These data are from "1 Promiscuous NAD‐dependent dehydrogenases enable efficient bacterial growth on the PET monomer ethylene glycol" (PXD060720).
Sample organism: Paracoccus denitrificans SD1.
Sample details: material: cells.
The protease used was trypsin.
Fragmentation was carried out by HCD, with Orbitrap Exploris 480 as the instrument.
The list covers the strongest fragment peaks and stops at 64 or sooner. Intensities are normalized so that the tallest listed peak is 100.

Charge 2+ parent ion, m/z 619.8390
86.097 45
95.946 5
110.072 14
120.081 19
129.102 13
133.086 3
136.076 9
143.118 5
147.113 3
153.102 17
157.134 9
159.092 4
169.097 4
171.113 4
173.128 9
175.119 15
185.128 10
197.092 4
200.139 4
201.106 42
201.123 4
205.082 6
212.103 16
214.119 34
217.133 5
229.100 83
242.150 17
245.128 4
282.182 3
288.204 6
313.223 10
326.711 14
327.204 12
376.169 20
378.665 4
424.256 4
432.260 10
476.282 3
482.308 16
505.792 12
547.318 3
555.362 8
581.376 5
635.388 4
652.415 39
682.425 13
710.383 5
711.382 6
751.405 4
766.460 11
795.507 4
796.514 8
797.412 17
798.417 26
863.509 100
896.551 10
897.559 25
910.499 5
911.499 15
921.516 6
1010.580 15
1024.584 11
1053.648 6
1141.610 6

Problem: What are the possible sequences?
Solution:
1. PMFPNPPGLLR: 99%

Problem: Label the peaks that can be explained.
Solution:
ion	m/z
y8	863.509
b2	229.100
imm. L/I	86.097
a2	201.106
y6	652.415
b3	376.169
imm. F	120.081
PN internal	212.103
y9	1010.580
y1	175.119
y6^2+	326.711
y9^2+	505.792
y7	766.460
y8^2+	432.260
y5	555.362
y10	1141.610
y2	288.204
FP-CO internal	217.133
GL-CO internal	143.118
y6-NH3	635.388
GL internal	171.113
FP internal	245.128

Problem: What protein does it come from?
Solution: Luciferase family protein (Pden_0326, A1AYU6), residues 166 to 176.

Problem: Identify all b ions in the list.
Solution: b2 and b3.

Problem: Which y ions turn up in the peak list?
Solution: y1, y2, y5, y6, y7, y8, y9 and y10.

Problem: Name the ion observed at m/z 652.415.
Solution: The identity of the m/z 652.415 peak is y6: the last 6 residues (PPGLLR), charge 1+.